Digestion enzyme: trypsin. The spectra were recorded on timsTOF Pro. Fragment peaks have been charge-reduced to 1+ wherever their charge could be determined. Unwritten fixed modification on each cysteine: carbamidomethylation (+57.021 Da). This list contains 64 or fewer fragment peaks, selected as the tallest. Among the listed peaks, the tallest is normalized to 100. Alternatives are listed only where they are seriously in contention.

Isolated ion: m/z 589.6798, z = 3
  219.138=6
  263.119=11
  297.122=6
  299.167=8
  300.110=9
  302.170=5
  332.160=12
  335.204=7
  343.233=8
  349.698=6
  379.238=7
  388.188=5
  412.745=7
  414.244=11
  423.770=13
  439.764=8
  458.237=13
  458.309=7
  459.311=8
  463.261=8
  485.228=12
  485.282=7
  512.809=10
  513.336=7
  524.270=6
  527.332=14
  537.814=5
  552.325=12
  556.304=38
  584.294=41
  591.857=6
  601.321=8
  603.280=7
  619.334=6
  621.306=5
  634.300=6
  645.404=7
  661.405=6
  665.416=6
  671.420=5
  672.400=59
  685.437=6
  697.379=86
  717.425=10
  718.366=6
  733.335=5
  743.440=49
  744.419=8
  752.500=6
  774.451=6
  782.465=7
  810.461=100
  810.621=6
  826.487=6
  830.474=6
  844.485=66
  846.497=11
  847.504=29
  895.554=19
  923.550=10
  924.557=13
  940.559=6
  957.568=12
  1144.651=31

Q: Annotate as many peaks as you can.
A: y4+ = 458.309, y6+ = 672.400, y7+ = 743.440, y8+ = 844.485, y9+ = 957.568, b4+ = 485.228, b5+ = 584.294, b6+ = 697.379, b7+ = 810.461, b8+ = 923.550, y5-NH3+ = 556.304, b2-NH3+ = 300.110, a7+ = 782.465, a8+ = 895.554

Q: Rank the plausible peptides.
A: CRPAVLLLTAVDLLGR
Posterior probability: 99%
Not ruled out: none in contention

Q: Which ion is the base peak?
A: The annotation at m/z 810.461 is b7+, which stands for the first 7 residues (CRPAVLL), charge 1+.